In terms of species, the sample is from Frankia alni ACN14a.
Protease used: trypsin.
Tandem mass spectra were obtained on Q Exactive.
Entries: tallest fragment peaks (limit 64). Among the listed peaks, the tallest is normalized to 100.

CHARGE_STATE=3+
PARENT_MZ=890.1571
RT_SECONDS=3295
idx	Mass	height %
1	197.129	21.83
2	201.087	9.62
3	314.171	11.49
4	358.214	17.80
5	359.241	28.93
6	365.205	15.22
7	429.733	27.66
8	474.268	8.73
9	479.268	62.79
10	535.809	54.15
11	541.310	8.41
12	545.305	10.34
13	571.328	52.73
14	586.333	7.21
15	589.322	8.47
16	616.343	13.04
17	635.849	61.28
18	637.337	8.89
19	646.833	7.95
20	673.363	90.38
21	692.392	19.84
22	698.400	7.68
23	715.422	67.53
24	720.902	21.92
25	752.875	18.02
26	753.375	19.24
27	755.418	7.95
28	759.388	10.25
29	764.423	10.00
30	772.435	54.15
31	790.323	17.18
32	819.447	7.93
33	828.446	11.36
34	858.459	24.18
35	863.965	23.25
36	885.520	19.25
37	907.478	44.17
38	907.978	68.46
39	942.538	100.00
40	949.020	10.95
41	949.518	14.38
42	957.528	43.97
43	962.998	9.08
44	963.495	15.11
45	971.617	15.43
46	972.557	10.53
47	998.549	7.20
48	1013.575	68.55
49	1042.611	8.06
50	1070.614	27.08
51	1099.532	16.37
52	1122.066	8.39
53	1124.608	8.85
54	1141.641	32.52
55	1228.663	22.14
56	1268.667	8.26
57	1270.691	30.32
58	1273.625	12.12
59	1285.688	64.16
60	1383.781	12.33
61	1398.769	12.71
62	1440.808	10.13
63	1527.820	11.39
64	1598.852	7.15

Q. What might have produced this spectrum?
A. AHRPPAEVVIAELGSQAGLVGAADLAR (high)

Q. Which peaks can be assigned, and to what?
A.
int. AE 201.087
int. IAE 314.171
y3 359.241
b3 365.205
b8^2+ 429.733
y4 474.268
b9^2+ 479.268
b10^2+ 535.809
y5 545.305
b11^2+ 571.328
y6 616.343
b12^2+ 635.849
y7 673.363
b13^2+ 692.392
b14^2+ 720.902
b7 759.388
b15^2+ 764.423
y8 772.435
b16-H2O^2+ 819.447
b16^2+ 828.446
b8 858.459
b17^2+ 863.965
y9 885.520
y10 942.538
b19^2+ 949.020
b19^2+ iso1 949.518
b9 957.528
b20^2+ 998.549
y11 1013.575
a10 1042.611
b10 1070.614
b11 1141.641
y13 1228.663
y14-NH3 1268.667
b12 1270.691
y14 1285.688
b13 1383.781
y15 1398.769
b14 1440.808
b15 1527.820
y17 1598.852

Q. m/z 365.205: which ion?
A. m/z: 365.205 | Ion: b3 | Description: the first 3 residues (AHR), charge 1+

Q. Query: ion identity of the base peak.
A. m/z 942.538 = y10; the last 10 residues (GLVGAADLAR), charge 1+.